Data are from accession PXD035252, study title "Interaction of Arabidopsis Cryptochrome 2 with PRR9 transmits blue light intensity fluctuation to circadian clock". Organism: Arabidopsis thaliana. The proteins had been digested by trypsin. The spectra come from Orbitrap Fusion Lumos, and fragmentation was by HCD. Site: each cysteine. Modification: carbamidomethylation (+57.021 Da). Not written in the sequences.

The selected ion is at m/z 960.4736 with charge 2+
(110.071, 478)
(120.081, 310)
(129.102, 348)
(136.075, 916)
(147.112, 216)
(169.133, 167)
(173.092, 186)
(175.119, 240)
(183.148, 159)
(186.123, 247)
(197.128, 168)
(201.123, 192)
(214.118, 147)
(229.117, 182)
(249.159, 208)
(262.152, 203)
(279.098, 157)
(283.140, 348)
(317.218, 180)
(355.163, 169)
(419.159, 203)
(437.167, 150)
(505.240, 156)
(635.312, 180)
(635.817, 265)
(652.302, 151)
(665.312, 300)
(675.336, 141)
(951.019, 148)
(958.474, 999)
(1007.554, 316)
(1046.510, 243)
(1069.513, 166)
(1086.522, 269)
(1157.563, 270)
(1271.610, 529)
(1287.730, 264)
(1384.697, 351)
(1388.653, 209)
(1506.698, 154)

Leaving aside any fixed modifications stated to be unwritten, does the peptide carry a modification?
No, none.

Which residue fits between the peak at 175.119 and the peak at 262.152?
The interval measures 87.033 and matches serine (S), residue mass 87.032.

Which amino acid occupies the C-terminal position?
It is arginine (R).

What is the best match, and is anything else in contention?
YDGTVINAQPWGLGGESR [fairly confident]

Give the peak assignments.
136.075: immonium Y
175.119: y1
201.123: int TV
262.152: y2
279.098: b2
419.159: b4-H2O
437.167: b4
505.240: y5
675.336: y7
958.474: y9
1069.513: y10-NH3
1086.522: y10
1157.563: y11
1271.610: y12
1384.697: y13

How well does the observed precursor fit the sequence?
That is an error of +8.0 ppm, since the calculated m/z is 960.4659.

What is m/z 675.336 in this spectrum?
The peak at m/z 675.336 is assigned to y7, which represents the last 7 residues (GLGGESR), charge 1+.

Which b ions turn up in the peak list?
b2 and b4.